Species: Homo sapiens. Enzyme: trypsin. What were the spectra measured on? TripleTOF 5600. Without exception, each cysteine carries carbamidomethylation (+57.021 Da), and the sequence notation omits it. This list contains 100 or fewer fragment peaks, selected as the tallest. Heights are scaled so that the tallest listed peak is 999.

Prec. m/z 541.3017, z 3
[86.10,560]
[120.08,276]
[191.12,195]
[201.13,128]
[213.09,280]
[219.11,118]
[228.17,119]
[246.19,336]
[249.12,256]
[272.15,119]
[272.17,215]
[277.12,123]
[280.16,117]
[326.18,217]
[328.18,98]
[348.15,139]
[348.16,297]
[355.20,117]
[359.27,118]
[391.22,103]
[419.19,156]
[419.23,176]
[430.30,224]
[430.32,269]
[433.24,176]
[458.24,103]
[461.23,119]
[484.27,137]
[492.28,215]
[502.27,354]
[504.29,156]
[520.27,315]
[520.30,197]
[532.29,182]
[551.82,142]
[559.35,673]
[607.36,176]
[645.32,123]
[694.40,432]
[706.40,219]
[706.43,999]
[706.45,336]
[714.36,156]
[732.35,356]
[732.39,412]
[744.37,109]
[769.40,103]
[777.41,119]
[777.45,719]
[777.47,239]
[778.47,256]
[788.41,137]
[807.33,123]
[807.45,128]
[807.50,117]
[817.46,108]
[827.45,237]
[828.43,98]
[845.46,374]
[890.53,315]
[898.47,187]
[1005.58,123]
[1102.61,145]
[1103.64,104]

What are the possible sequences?
  TGLFTPDLAFEAIVK	confident

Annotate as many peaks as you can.
86.10 [immonium L/I] | 120.08 [immonium F] | 246.19 [y2] | 249.12 [int. FT] | 277.12 [int. FE] | 359.27 [y3] | 419.23 [b4] | 430.30 [y4] | 502.27 [b5-H2O] | 520.27 [b5] | 551.82 [y10²⁺] | 559.35 [y5] | 706.43 [y6] | 714.36 [b7-H2O] | 732.35 [b7] | 777.45 [y7] | 827.45 [b8-H2O] | 845.46 [b8] | 890.53 [y8] | 898.47 [b9-H2O] | 1005.58 [y9] | 1102.61 [y10]

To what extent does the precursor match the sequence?
Theoretical m/z = 541.2994, thus error = +4.3 ppm.